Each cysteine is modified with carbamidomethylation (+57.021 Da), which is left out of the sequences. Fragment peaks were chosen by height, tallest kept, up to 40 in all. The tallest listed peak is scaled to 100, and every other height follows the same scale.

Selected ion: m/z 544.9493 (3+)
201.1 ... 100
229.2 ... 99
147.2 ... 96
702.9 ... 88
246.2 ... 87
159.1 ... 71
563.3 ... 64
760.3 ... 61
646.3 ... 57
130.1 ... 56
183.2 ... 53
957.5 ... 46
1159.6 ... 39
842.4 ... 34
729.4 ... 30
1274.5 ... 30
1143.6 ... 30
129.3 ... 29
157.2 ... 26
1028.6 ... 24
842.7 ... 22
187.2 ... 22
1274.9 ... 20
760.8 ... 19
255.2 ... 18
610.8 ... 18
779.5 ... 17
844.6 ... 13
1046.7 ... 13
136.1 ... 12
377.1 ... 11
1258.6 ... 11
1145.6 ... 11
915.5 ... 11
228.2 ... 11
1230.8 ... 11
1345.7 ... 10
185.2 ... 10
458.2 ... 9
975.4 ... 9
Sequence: LDLAGRDLTDWMVK
Posterior probability: 0.99
Modifications: none
Explained intensity: 63%
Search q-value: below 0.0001
Neutral mass: 1631.826 Da
Order not fixed by the main ion series: G5-L8, T9-D10
Peaks accounted for: y1-H2O (129.3) | y1-NH3 (130.1) | y1 (147.2) | Imm-W (159.1) | a2 (201.1) | y2-H2O (228.2) | b2 (229.2) | y2 (246.2) | y3 (377.1) | y4 (563.3) | y10^2+ (610.8) | y11^2+ (646.3) | y12^2+ (702.9) | y13^2+ (760.3) | y6 (779.5) | y9-H2O (1145.6)

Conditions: The biological source of the sample is Prymnesium parvum. Recorded for this sample: strain: 12B1; material: lyophilized cell pellet; extract: tryptic peptides (urea/SDS lysate). The digesting enzyme was trypsin. Instrument and fragmentation method: Orbitrap Fusion, HCD. Expect fragment mass errors of up to 0.5 m/z.